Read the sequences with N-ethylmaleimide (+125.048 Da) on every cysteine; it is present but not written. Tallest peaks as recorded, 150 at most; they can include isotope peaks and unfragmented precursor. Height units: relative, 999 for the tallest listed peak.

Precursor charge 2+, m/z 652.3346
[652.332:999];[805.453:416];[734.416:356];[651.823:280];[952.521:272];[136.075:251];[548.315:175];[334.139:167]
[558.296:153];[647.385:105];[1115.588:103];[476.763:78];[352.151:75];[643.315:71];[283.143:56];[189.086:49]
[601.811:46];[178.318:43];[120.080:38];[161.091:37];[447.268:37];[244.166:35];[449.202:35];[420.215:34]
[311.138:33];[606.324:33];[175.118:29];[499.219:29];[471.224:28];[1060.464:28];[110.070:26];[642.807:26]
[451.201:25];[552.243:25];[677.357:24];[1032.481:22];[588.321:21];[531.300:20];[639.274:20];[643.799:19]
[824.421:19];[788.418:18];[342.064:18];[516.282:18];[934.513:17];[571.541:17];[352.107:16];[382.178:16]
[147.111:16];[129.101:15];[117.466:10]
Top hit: TSYFASVTSGRK
Probability correct: 0.99
Molecular formula: C57H90N16O19
Calculated monoisotopic mass: 1302.6568 Da
Precursor error: -1.7 ppm
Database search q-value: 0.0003
Residues whose order the peaks leave open: S9-R11
Fragment annotation: Imm-F 120.080 | y1-H2O 129.101 | Imm-Y 136.075 | y1 147.111 | a2 161.091 | b2 189.086 | internal-YF-CO 283.143 | internal-YF 311.138 | b3-H2O 334.139 | b3 352.151 | internal-YFA 382.178 | y4 447.268 | a4 471.224 | y9++ 476.763 | b4 499.219 | y5 548.315 | b5-H2O 552.243 | y10++ 558.296 | y11++ 601.811 | b6-H2O 639.274 | y6 647.385 | parent++ 652.332 | y7 734.416 | y8 805.453 | y9-H2O 934.513 | y9 952.521 | y10 1115.588

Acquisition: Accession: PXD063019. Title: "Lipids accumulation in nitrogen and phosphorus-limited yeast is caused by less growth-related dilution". The study's record names Yarrowia lipolytica and Rhodotorula toruloides. Sample conditions: strain: IFO0880; material: cells; method: label-free data-dependent acquisition, Orbitrap Fusion Lumos. The proteins underwent trypsin digestion. Fragment ions were generated by HCD.